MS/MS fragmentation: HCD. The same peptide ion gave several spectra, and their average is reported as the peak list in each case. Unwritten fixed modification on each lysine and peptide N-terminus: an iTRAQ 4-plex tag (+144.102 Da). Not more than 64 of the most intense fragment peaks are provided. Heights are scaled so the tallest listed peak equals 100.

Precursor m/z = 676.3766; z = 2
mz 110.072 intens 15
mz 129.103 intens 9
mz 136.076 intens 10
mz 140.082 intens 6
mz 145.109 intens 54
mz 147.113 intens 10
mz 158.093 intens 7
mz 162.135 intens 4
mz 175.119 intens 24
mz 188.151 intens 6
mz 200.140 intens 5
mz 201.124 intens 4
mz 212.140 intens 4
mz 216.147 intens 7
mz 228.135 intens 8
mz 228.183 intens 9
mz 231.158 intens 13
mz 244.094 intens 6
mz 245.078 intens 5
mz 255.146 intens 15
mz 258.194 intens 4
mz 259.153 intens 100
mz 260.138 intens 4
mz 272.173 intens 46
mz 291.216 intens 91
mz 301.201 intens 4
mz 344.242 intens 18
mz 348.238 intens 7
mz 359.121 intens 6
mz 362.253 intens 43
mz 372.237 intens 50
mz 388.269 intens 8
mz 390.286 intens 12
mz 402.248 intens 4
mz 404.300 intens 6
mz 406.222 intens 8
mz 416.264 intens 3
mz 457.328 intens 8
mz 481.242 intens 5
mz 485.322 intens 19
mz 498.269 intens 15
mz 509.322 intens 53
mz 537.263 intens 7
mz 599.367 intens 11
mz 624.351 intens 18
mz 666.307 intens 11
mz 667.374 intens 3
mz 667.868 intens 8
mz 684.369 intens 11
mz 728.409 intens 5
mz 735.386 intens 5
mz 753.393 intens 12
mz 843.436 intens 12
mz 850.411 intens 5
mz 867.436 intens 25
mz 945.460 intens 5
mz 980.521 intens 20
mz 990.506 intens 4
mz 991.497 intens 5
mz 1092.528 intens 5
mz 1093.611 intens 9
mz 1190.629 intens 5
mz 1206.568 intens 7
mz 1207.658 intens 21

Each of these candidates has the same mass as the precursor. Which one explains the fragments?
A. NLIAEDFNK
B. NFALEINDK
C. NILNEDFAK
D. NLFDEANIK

Option C: NILNEDFAK. The b and y ions that match come to 8 for A, 4 for B, 15 for C and 6 for D.

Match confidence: secure
Fragment annotation: {"intact tag": 145.109, "int(LN-CO)": 200.140, "int(LN)": 228.135, "a1": 231.158, "int(NE)": 244.094, "int(ED)": 245.078, "b1": 259.153, "y1": 291.216, "a2": 344.242, "int(NED)": 359.121, "y2": 362.253, "b2": 372.237, "a3": 457.328, "b3": 485.322, "y3": 509.322, "b4": 599.367, "y4": 624.351, "prec-H2O^2": 667.374, "prec-NH3^2": 667.868, "b5": 728.409, "y5-H2O": 735.386, "y5": 753.393, "b6": 843.436, "y6-NH3": 850.411, "y6": 867.436, "y7": 980.521, "b7": 990.506, "b7 13C": 991.497, "y8": 1093.611}